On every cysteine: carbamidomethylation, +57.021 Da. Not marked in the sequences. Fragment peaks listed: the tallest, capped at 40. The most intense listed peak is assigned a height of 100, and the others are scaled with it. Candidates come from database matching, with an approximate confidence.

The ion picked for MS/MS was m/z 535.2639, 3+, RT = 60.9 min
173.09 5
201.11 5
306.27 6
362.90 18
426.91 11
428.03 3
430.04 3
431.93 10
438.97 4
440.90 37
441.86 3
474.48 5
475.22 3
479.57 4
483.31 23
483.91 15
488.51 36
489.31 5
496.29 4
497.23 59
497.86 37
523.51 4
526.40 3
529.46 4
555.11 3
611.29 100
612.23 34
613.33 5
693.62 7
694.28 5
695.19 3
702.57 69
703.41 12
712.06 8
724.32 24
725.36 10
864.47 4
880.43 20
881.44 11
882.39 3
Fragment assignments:
y4: 496.29
y5: 611.29
y5²⁺: 306.27
y6: 724.32
y6²⁺: 362.90
y11²⁺: 702.57
b2: 201.11
b6: 694.28
b7: 880.43
b7²⁺: 440.90
b8²⁺: 497.23
b12²⁺: 712.06
b8-H2O²⁺: 488.51
a2: 173.09
b7-H2O²⁺ or b11³⁺: 431.93
y5+i: 612.23
b6+i: 695.19
y6+i: 725.36
b7+i: 881.44
Candidates:
1. TVLHQDWLN(+0.98)GKEY (prob. 0.99)
Chemical formula: C73H106N18O23 | Cleavages seen: 6 of 12 | Order taken from the database: T1-V2, L3-D6, G10-E12

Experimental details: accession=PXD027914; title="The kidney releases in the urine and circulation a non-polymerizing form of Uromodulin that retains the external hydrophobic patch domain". Taxon: Homo sapiens. Conditions of this sample: method: Orbitrap Fusion Lumos, chymotrypsin digest, CID. For digestion, chymotrypsin was used. Precursor fragmentation: CID. Fragment tolerance: 0.5 m/z.